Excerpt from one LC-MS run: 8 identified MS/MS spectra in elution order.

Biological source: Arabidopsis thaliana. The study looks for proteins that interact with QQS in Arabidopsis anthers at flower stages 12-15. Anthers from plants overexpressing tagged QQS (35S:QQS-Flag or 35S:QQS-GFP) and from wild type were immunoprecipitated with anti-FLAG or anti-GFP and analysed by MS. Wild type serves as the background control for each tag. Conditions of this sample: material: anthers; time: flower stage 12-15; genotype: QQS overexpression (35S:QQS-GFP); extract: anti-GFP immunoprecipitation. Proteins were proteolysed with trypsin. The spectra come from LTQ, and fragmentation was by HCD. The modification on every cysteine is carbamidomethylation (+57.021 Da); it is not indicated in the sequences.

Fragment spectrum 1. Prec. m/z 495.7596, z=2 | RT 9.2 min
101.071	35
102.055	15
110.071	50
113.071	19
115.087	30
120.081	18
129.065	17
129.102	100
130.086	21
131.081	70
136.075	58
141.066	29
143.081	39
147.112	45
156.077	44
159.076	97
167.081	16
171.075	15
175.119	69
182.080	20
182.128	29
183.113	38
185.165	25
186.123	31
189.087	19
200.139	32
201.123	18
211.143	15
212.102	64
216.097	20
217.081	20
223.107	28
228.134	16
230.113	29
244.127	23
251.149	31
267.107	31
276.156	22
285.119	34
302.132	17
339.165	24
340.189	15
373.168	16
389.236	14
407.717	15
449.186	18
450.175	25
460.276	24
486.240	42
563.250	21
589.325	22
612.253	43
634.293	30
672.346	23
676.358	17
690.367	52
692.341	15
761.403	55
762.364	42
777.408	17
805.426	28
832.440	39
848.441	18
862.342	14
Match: ASAATEAIEK (0.99)
Error: +1.7 ppm | Share of listed intensity explained: 37% | Bonds covered: 7 of 9
Interpreted peaks:
y1-H2O	129.102
b2	159.076
a2	131.081
b3-H2O	212.102
y7	761.403
y6	690.367
y1	147.112
y8	832.440
b2-H2O	141.066
b3	230.113
y4	460.276
AAT internal	244.127
y2	276.156
y1-NH3	130.086
ATE internal	302.132
E immonium	102.055
y8-H2O++	407.717
y3	389.236

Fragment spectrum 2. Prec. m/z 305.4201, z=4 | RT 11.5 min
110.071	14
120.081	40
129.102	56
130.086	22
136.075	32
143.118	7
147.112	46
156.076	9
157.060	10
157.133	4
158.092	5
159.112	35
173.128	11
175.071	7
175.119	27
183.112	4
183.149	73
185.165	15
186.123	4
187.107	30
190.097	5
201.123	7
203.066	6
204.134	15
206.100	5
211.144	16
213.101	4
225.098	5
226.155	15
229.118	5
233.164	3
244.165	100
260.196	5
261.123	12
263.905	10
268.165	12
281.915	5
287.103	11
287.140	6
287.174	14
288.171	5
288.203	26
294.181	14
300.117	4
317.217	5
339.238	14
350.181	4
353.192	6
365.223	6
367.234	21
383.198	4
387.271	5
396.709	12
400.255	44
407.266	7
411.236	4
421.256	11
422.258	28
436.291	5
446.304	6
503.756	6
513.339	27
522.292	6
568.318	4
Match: VLDVSHNHIGK (0.99)
Error: -0.3 ppm | Share of listed intensity explained: 28% | Bonds covered: 8 of 10
Interpreted peaks:
y1-H2O	129.102
y1	147.112
y3++	159.112
y2-NH3	187.107
y1-NH3	130.086
y2	204.134
a2	185.165
H immonium	110.071
y7++	396.709
y9++	503.756
y6++	353.192
y3	317.217
y2-H2O	186.123
b7++	383.198
y5	568.318

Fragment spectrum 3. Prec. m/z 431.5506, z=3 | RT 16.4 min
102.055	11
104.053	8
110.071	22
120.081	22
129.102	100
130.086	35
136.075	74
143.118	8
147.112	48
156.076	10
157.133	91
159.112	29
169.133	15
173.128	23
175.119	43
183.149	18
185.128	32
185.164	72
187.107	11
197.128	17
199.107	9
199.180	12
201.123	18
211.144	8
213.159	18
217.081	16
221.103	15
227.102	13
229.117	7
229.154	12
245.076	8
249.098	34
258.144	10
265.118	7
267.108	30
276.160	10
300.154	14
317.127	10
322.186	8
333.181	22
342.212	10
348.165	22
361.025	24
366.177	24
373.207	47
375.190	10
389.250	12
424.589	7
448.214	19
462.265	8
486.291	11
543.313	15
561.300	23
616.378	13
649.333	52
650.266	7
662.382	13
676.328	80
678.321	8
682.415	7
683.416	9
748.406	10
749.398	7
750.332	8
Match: YEDKVDPLGEK (0.90)
Error: +0.3 ppm | Share of listed intensity explained: 24% | Bonds covered: 4 of 10
Interpreted peaks:
y1-H2O	129.102
Y immonium	136.075
y1	147.112
y1-NH3	130.086
y3	333.181
y5	543.313
E immonium	102.055
y2	276.160
y2-H2O	258.144
b6	750.332
a2	265.118
Looks chimeric with: EHVIKPVIPEK/3 at m/z 430.26, with b2 267.108, b3 366.177, y3 373.207, y4 486.291, y6 682.415

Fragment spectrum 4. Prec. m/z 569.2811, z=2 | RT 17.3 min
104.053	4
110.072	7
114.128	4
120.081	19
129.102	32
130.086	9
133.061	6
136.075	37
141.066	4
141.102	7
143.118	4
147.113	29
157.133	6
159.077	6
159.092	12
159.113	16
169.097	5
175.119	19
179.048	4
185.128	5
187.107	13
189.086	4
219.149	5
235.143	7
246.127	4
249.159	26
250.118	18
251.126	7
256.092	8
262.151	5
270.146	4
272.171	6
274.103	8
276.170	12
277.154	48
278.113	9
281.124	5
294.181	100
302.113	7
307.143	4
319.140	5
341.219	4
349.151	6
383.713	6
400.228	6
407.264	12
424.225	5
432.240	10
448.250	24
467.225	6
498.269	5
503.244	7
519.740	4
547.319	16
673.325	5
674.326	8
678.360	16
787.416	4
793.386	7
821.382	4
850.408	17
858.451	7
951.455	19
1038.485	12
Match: VSTGDMVSVSR (0.99)
Error: -1.7 ppm | Share of listed intensity explained: 26% | Bonds covered: 9 of 10
Interpreted peaks:
y4	448.250
y1	175.119
y9	951.455
y8	850.408
a2	159.113
y5	547.319
y6	678.360
b2	187.107
y10	1038.485
TGD internal	274.103
TGD-H2O internal	256.092
y7	793.386
y9-H2O++	467.225
y2	262.151
b2-H2O	169.097
M immonium	104.053
b3-H2O	270.146

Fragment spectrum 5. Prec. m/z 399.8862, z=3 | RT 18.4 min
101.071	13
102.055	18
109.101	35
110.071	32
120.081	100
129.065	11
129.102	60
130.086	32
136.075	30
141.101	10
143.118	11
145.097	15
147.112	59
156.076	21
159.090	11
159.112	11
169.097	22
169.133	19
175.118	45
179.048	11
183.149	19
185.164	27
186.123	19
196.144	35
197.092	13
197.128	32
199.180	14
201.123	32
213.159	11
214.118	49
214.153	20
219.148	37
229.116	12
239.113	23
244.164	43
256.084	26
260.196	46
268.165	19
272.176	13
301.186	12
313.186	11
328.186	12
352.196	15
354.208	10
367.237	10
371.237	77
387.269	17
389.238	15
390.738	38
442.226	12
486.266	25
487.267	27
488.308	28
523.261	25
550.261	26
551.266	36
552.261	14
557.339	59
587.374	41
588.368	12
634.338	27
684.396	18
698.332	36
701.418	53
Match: THISEEQILK (0.90)
Error: -2.8 ppm | Share of listed intensity explained: 19% | Bonds covered: 4 of 9
Interpreted peaks:
y1-H2O	129.102
y1	147.112
y2	260.196
H immonium	110.071
y1-NH3	130.086
b5-H2O	550.261
b2	239.113
E immonium	102.055
b3	352.196
Q immonium	101.071

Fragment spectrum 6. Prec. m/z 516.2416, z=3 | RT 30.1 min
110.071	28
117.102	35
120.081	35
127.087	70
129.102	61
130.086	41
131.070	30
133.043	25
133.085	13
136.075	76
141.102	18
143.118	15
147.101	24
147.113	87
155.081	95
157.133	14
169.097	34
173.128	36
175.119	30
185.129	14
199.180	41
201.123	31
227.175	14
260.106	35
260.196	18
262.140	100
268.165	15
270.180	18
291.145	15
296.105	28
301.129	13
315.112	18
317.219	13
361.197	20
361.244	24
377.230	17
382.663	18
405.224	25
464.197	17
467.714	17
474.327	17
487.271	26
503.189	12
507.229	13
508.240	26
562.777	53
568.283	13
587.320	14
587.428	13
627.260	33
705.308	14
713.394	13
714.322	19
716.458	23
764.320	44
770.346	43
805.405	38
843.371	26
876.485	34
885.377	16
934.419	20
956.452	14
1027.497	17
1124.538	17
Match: VCYPAIESHEWR (0.99)
Error: -0.3 ppm | Share of listed intensity explained: 20% | Bonds covered: 8 of 11 | Source protein: Probable alkaline/neutral invertase B (INVB, Q9SW48) | Taxon: Arabidopsis thaliana
Interpreted peaks:
Y immonium	136.075
y9++	562.777
b2	260.106
y1	175.119
H immonium	110.071
y6	843.371
C(cam) immonium	133.043
y2	361.197
y5	714.322
y8	1027.497
y9	1124.538
y7	956.452
Looks chimeric with: GPCEIITLK/2 at m/z 515.78, with y1 147.113, b2 155.081, y2 260.196, b3 315.112, y3 361.244, y4 474.327, y6 716.458, y7 876.485

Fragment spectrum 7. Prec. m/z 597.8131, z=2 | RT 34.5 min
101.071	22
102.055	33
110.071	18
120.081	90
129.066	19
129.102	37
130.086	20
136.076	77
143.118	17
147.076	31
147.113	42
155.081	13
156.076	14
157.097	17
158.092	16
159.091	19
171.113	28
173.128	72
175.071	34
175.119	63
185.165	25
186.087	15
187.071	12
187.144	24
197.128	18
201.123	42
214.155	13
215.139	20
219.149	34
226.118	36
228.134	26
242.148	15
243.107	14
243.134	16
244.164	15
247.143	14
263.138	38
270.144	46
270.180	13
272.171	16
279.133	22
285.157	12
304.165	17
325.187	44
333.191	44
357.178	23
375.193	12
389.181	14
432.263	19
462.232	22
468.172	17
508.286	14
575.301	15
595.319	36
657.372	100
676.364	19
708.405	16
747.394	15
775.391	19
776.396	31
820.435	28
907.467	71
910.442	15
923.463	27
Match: SSISYPQVWK (0.99)
Error: +3.0 ppm | Share of listed intensity explained: 38% | Bonds covered: 7 of 9
Interpreted peaks:
y5	657.372
Y immonium	136.076
y7	907.467
b3-H2O	270.144
y2	333.191
PQV internal	325.187
y1	147.113
y1-H2O	129.102
b2	175.071
a2	147.076
y6	820.435
b4-H2O	357.178
Q immonium	101.071
y1-NH3	130.086
y3	432.263
W immonium	159.091
YPQ internal	389.181

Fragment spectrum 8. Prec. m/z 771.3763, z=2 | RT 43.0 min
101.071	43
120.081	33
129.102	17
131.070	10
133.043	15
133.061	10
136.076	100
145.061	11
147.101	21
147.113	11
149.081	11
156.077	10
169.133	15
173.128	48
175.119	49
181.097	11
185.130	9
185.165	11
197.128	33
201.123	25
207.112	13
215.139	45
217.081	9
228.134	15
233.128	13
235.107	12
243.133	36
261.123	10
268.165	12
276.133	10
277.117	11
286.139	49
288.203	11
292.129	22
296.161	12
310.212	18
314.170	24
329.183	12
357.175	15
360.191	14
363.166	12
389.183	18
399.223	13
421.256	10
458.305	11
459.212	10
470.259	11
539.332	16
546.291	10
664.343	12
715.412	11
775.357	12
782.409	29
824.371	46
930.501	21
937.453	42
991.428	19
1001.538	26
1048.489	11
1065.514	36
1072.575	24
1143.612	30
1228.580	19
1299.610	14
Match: ELAYQICNEFVR (0.99)
Error: +2.4 ppm | Share of listed intensity explained: 42% | Bonds covered: 8 of 11
Interpreted peaks:
Y immonium	136.076
y1	175.119
y6	824.371
a2	215.139
Q immonium	101.071
y7	937.453
b2	243.133
y8	1065.514
F immonium	120.081
b3	314.170
y9	1228.580
C(cam) immonium	133.043
y10	1299.610
b3-H2O	296.161
y5	664.343
AYQ internal	363.166
y8-NH3	1048.489
y3	421.256